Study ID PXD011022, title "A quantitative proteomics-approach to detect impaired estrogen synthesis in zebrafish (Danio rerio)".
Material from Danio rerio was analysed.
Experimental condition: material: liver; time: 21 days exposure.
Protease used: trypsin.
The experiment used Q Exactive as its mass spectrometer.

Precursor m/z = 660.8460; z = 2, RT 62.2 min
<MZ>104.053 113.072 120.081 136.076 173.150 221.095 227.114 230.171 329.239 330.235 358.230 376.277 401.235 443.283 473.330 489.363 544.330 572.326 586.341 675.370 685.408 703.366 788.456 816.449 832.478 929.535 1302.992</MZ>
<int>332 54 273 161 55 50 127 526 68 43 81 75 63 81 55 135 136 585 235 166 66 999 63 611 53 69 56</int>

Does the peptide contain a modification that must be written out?
Yes, the peptide has a TMT 6/10/11-plex tag on the N-terminus.

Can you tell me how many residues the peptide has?
11 residues.

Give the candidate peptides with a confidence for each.
#1 [+229.1629]-VNEMIIGGGMA | 0.99

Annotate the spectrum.
703.37: b4
816.45: b5
572.33: b3
230.17: cleaved tag
104.05: M immonium
675.37: a4
544.33: a3
443.28: b2
929.54: b6
329.24: b1
788.46: a5
221.10: y2

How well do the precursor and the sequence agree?
Calc. m/z 660.8463, error -0.4 ppm.

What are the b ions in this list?
b1, b2, b3, b4, b5 and b6.

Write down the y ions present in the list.
y2.